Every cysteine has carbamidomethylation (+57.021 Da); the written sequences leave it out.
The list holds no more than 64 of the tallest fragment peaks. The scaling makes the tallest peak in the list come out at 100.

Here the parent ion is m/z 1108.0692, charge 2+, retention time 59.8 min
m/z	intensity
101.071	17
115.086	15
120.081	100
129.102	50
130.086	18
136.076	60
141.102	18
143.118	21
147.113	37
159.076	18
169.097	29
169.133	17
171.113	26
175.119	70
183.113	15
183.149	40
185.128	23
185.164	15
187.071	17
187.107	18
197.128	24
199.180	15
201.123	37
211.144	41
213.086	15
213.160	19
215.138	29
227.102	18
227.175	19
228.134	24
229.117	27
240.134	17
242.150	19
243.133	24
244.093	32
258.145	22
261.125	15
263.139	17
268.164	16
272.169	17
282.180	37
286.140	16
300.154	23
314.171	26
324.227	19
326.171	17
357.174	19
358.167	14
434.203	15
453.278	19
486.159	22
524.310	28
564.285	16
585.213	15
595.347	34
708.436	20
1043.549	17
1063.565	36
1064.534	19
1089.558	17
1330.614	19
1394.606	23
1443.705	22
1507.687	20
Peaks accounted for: y1 +R (175.119), y4 +LM[Oxidation]E (564.285), y11 (1394.606), y12 +I (1507.687), b2 +AP (169.097), b3 +L (282.180), b5 +LE (524.310), b6 +A (595.347), b7 +I (708.436), y11-64 (1330.614), a2 (141.102), imm(Q) (101.071)
Peptide matches: {"APLLEAIITELQDEDLM[Oxidation]ER": "90%"}
Modifications: oxidation on M17 | Chemical formula: C95H159N23O35S | Error: +6.7 ppm | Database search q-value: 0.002 | Order not fixed by the main ion series: A1-P2, L4-E5, T9-D15, L16-E18

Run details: Conditions of this sample: organism: Homo sapiens; material: dental calculus; extract: EDTA demineralization, FASP tryptic digest. Proteins were proteolysed with trypsin. The measurements were made on Q Exactive HF.